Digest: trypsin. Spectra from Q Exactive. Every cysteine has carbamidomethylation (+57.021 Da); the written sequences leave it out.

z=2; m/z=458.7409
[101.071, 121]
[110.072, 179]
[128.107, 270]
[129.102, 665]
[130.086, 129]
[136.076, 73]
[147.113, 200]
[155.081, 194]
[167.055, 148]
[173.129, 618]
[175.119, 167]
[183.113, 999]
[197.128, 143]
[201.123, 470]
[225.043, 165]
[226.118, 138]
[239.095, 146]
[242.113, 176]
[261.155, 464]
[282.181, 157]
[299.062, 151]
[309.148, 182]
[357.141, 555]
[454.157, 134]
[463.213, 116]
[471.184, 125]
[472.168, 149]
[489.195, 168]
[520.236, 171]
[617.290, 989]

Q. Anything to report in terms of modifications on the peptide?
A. No, there is none to report.

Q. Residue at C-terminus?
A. Lysine, i.e. K.

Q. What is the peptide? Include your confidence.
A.
1) VTVPGSDNK [0.99]

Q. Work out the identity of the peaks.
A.
- y1-H2O+, 129.102
- y1-NH3+, 130.086
- y1+, 147.113
- PG internal, 155.081
- a2+, 173.129
- b2-H2O+, 183.113
- VP internal, 197.128
- b2+, 201.123
- PGS internal, 242.113
- y2+, 261.155
- b3-H2O+, 282.181
- y6++, 309.148
- PGSD internal, 357.141
- y4+, 463.213
- PGSDN internal, 471.184
- y5+, 520.236
- y6+, 617.290